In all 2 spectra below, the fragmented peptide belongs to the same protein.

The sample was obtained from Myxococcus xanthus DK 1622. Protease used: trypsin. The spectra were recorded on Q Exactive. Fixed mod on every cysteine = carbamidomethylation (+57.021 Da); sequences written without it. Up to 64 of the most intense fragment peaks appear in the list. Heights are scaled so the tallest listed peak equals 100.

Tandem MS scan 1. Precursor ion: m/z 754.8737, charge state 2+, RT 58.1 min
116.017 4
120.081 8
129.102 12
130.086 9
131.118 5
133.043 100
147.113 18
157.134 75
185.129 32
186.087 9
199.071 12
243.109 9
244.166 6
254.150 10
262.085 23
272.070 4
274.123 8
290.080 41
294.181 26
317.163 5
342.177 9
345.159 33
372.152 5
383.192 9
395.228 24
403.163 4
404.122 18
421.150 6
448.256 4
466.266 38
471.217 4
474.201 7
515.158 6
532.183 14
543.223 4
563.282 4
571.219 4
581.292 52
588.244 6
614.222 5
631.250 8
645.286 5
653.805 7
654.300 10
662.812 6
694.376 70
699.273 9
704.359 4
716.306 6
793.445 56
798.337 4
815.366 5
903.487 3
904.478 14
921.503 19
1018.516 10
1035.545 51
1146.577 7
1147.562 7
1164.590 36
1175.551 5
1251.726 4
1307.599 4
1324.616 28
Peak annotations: 147.11 -> y(1) +K; 294.18 -> y(2) +F; 395.23 -> y(3) +T; 466.27 -> y(4) +A; 581.29 -> y(5) +D; 694.38 -> y(6) +I; 793.45 -> y(7) +V; 921.50 -> y(8) +Q; 1035.55 -> y(9) +N; 1164.59 -> y(10) +E; 1324.62 -> y(11) +C; 662.81 -> y(11)(2+); 185.13 -> b(2) +AL; 345.16 -> b(3) +C; 474.20 -> b(4) +E; 588.24 -> b(5) +N; 716.31 -> b(6) +Q; 815.37 -> b(7) +V; 129.10 -> y(1)-18; 130.09 -> y(1)-17; 448.26 -> y(4)-18; 563.28 -> y(5)-18; 903.49 -> y(8)-18; 904.48 -> y(8)-17; 1018.52 -> y(9)-17; 1146.58 -> y(10)-18; 1147.56 -> y(10)-17; 1307.60 -> y(11)-17; 653.81 -> y(11)-18(2+); 654.30 -> y(11)-17(2+); 571.22 -> b(5)-17; 699.27 -> b(6)-17; 798.34 -> b(7)-17; 157.13 -> a(2); 317.16 -> a(3); 243.11 -> int. NQ; 262.09 -> int. CE-28; 272.07 -> int. CE-18; 274.12 -> int. LC; 290.08 -> int. CE; 342.18 -> int. NQV; 372.15 -> int. ENQ; 403.16 -> int. LCE; 404.12 -> int. CEN; 471.22 -> int. ENQV; 532.18 -> int. CENQ; 120.08 -> F immonium; 133.04 -> C(cam) immonium
Proposed peptides: {"ALCENQVIDATFK": "99%"}

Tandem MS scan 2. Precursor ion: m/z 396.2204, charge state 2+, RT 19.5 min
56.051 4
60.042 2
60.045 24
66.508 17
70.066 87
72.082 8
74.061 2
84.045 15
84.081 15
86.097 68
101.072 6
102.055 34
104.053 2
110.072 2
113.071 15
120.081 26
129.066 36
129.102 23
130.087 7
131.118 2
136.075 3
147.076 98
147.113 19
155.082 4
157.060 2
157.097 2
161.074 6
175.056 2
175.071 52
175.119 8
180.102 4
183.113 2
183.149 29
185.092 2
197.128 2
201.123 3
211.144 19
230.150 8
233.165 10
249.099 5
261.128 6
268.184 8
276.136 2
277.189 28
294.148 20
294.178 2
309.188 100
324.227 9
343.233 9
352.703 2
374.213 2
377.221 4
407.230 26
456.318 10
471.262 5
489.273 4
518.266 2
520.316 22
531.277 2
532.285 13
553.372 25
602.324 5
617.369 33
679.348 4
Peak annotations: 147.11 -> y(1) +K; 294.15 -> y(2) +M[+15.9949]; 407.23 -> y(3) +L; 520.32 -> y(4) +L; 617.37 -> y(5) +P; 309.19 -> y(5)(2+); 352.70 -> y(6)(2+) +S; 175.07 -> b(2) +SS; 129.10 -> y(1)-18; 130.09 -> y(1)-17; 230.15 -> y(2)-64; 276.14 -> y(2)-18; 343.23 -> y(3)-64; 456.32 -> y(4)-64; 553.37 -> y(5)-64; 277.19 -> y(5)-64(2+); 157.06 -> b(2)-18; 60.05 -> a(1); 147.08 -> a(2); 157.10 -> int. SP-28; 183.15 -> int. PL-28; 185.09 -> int. SP; 211.14 -> int. PL; 261.13 -> int. LM[+15.9949]; 324.23 -> int. PLL; 374.21 -> int. LLM[+15.9949]; 471.26 -> int. PLLM[+15.9949]; 70.07 -> P immonium; 84.08 -> K-17 immonium; 86.10 -> L/I immonium; 104.05 -> M immonium
Proposed peptides: {"SSPLLM[+15.9949]K": "99%"}

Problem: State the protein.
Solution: Protein ImpD (MXAN_4809, Q1D303).

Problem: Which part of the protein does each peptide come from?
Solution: SSPLLMK (69-75), ALCENQVIDATFK (76-88).

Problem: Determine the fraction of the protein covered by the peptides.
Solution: covered=20; length=163 residues; coverage=12%